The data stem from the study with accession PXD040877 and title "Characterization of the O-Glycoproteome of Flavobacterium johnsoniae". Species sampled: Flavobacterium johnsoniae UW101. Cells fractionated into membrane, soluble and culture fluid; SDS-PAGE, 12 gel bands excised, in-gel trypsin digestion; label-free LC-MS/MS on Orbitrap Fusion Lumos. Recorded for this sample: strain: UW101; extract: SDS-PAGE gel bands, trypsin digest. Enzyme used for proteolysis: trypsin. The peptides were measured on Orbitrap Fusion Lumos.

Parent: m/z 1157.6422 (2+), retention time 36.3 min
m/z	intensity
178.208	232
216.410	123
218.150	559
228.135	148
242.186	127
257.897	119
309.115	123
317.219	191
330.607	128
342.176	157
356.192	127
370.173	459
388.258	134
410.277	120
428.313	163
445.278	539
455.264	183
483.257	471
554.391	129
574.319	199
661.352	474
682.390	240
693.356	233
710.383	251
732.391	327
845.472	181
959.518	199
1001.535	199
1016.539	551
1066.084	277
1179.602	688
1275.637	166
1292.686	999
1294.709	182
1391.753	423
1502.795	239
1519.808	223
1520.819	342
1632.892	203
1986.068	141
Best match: ALKPTGNIQVLYGNLASEGAVAK
Certainty: firm
Calculated monoisotopic mass: 2313.2692 Da
Precursor mass error: +0.3 ppm
Intensity explained: 78%
Backbone bonds with an ion: 17 of 22
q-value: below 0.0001
Protein match: Dihydroxy-acid dehydratase (ilvD, A5FFY6)
Species: Flavobacterium johnsoniae
Observed mass: 2313.270 Da
Fragment annotation: y2 at 218.150; y3 at 317.219; y4 at 388.258; y5 at 445.278; y6 at 574.319; y7 at 661.352; y8 at 732.391; y9 at 845.472; y10 at 959.518; y11 at 1016.539; y12 at 1179.602; y13 at 1292.686; y14 at 1391.753; y15 at 1519.808; y16 at 1632.892; y20^2+ at 1001.535; b4 at 410.277; b7 at 682.390; y15-17 at 1502.795; int. NI at 228.135; int. LK at 242.186; int. NIQ at 356.192; int. PTGN at 370.173; int. NIQV at 455.264; int. PTGNI at 483.257; y15 13C at 1520.819